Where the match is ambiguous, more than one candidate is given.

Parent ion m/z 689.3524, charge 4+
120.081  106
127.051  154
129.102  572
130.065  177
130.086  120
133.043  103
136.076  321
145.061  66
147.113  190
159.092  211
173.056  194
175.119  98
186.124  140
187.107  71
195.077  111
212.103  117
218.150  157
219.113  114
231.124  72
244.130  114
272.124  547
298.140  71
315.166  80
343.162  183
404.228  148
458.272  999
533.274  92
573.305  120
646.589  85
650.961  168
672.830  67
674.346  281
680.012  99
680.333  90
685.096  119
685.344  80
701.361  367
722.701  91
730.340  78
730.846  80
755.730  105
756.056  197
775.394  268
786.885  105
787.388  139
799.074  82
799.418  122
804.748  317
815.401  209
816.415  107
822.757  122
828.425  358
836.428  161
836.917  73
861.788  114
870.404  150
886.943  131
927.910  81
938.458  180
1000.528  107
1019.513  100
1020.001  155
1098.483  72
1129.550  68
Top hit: GDVAFVKHQTVLDNTEGKNPAEWAK
How sure: 0.99
Monoisotopic mass: 2753.3773 Da; Intensity explained: 56%; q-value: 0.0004; Measured neutral mass: 2753.380 Da; Residues whose order the peaks leave open: G1-D2, H8-Q9, N14-T15, P20-A21
Labelled peaks: 120.08 is imm. F | 129.10 is y1-H2O | 130.09 is y1-NH3 | 145.06 is a2 | 147.11 is y1 | 159.09 is imm. W | 173.06 is b2 | 186.12 is GK internal | 218.15 is y2 | 219.11 is AF internal | 244.13 is a3 | 272.12 is b3 | 298.14 is PAE internal | 315.17 is y8+++ | 343.16 is b4 | 404.23 is y3 | 533.27 is y4 | 672.83 is y12++ | 680.01 is y18+++ | 685.10 is precursor-NH3++++ | 685.34 is b19+++ | 701.36 is y6 | 722.70 is y19+++ | 730.34 is y13++ | 730.85 is y13++ iso1 | 755.73 is y20+++ | 786.89 is y14++ | 787.39 is y14++ iso1 | 804.75 is y21+++ | 815.40 is y7 | 828.43 is y22+++ | 836.43 is y15++ | 886.94 is y16++ | 1000.53 is y9 | 1019.51 is y18++ | 1129.55 is y10
Probably mixed in: NPDGDKGPWC(cam)YTTDPSVR/3 at m/z 688.97, with 175.12 is y1 | 212.10 is b2 | 458.27 is y4 | 674.35 is y6 | 775.39 is y7 | 938.46 is y8 | 1098.48 is y9

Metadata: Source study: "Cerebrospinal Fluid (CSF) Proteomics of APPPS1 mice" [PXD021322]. This sample is of Mus musculus origin. Cleavage enzyme: trypsin. Spectra were acquired by HCD fragmentation; the instrument was Q Exactive.